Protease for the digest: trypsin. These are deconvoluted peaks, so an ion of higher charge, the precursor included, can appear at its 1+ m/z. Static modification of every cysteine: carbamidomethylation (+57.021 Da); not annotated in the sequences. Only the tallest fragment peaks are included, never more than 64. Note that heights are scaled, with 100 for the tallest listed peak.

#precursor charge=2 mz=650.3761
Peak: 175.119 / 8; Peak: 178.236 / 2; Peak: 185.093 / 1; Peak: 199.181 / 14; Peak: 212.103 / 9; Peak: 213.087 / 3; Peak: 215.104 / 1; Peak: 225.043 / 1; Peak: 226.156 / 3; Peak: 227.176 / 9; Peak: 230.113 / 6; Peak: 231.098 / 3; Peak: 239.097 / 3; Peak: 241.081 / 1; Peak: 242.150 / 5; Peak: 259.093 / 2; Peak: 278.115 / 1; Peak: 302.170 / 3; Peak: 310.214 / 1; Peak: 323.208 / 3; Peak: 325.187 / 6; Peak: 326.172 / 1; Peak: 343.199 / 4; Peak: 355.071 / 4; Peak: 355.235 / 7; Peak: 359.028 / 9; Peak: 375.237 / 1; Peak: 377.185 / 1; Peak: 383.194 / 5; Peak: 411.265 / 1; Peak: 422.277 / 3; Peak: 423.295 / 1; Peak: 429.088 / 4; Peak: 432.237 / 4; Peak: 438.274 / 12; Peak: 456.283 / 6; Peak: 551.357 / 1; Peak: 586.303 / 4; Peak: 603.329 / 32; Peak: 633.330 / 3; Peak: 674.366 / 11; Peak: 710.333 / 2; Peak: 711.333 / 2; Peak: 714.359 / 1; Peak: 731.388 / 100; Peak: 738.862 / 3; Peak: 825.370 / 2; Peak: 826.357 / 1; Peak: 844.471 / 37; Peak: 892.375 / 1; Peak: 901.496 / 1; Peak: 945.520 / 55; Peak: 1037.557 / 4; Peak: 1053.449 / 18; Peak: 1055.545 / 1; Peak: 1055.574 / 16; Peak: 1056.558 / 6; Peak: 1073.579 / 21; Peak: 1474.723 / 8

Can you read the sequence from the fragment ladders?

A neutral mass of 1298.738 Da follows from the precursor at m/z 650.3761 with charge 2+.

y series, read from the C-terminus, starting from water plus a proton (19.018):
y1 175.119: +156.101 = R
y3 375.237: +200.118 = maybe L/I + S, or T + V; order not shown
y5 603.329: +228.092 = maybe D + L/I, or E + V, or M + P, or N + N; order not shown
y6 674.366: +71.037 = A
y7 731.388: +57.022 = G
y8 844.471: +113.083 = L/I
y9 945.520: +101.049 = T
y10 1073.579: +128.059 = Q
Gap from the last y ion to MH+: 226.17 = tentatively L/I + L/I

We read the b series from the N-terminus, starting from a proton (1.007):
b2 227.176: +226.169 = tentatively L/I + L/I
b3 355.235: +128.059 = Q
b4 456.283: +101.048 = T

The steps fix <226.169>QTLGA<228.092><200.118>R, where a mass stands for residues that they leave open. L stands for leucine or isoleucine, which have the same mass.

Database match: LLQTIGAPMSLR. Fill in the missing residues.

LL accounts for the 226.169 gap (calc. 226.168).
PM accounts for the 228.092 gap (calc. 228.093).
SL accounts for the 200.118 gap (calc. 200.116).
Peptide mass: 1298.738 Da (calculated).

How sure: almost certain, 99%
Fragment assignments: 175.119 (y1), 375.237 (y3), 603.329 (y5), 674.366 (y6), 731.388 (y7), 844.471 (y8), 945.520 (y9), 1073.579 (y10), 227.176 (b2), 355.235 (b3), 456.283 (b4), 586.303 (y5-NH3), 714.359 (y7-NH3), 1055.574 (y10-H2O), 1056.558 (y10-NH3), 438.274 (b4-H2O), 551.357 (b5-H2O), 199.181 (a2), 212.103 (int QT-H2O), 230.113 (int QT), 242.150 (int LQ), 325.187 (int LQT-H2O), 343.199 (int LQT)